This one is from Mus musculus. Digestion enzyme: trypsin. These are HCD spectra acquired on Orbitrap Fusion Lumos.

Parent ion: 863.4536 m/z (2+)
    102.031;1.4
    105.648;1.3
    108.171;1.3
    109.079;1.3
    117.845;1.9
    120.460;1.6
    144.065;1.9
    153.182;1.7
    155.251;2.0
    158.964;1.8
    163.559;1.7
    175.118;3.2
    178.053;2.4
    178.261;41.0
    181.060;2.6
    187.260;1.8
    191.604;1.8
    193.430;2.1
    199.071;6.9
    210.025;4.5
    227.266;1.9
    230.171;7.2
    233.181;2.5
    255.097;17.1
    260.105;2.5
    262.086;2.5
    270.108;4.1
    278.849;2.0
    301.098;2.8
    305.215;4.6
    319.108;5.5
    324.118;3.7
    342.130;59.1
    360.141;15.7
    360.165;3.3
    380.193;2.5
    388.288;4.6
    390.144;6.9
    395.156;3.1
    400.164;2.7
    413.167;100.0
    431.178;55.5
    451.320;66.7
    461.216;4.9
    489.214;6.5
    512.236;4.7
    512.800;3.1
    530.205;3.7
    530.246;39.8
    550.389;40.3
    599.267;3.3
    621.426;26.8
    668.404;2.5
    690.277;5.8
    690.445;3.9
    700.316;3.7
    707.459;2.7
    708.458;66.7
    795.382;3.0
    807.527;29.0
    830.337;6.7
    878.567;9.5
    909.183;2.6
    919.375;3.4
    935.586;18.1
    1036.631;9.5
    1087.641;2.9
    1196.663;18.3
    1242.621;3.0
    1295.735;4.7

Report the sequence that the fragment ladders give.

The precursor, m/z 863.4536 with charge state 2+, has neutral mass 1724.893 Da.

With water plus a proton (19.018) as the starting point, the y ladder from the C-terminus reads:
y1 451.320: +432.302 = K(+304.21)
y2 550.389: +99.069 = V
y3 621.426: +71.037 = A
y4 708.458: +87.032 = S
y5 807.527: +99.069 = V
y6 878.567: +71.040 = A
y7 935.586: +57.019 = G
y8 1036.631: +101.045 = T
y9 1196.663: +160.032 = C(+57.02)
y10 1295.735: +99.072 = V
Spacing between the final y ion and MH+: 430.16 = residues left unassigned

b series (read from the N-terminus; start 1.007, a proton):
b1 144.065: +143.058 = T with the terminal +42.01
b3 360.141: +216.076 = a mass that would fit D + T, or E + S
b4 431.178: +71.037 = A
b5 530.246: +99.068 = V
b6 690.277: +160.031 = C(+57.02)

Partial sequence: [+42.0106]-T[216.076 Da]AVC[+57.0215]TGAVSAVK[+304.2071].

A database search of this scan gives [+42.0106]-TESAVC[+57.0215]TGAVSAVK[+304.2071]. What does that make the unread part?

216.076: ES, 216.075 by calculation
Calculated mass 1724.894 Da; observed 1724.893 Da.

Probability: 99%
Marked peaks:
b1: 144.065
b2-H2O: 255.097
int(VC[+57.0215]): 260.105
int(C[+57.0215]T): 262.086
int(C[+57.0215]TG-H2O): 301.098
tag ion: 305.215
int(C[+57.0215]TG): 319.108
b3-H2O: 342.130
b3: 360.141
int(C[+57.0215]TGA): 390.144
b4-H2O: 413.167
b4: 431.178
y1: 451.320
b5-H2O: 512.236
b5: 530.246
y2: 550.389
y3: 621.426
b6: 690.277
y4-H2O: 690.445
y4: 708.458
y5: 807.527
b8-H2O: 830.337
y6: 878.567
y7: 935.586
y8: 1036.631
y9: 1196.663
y10: 1295.735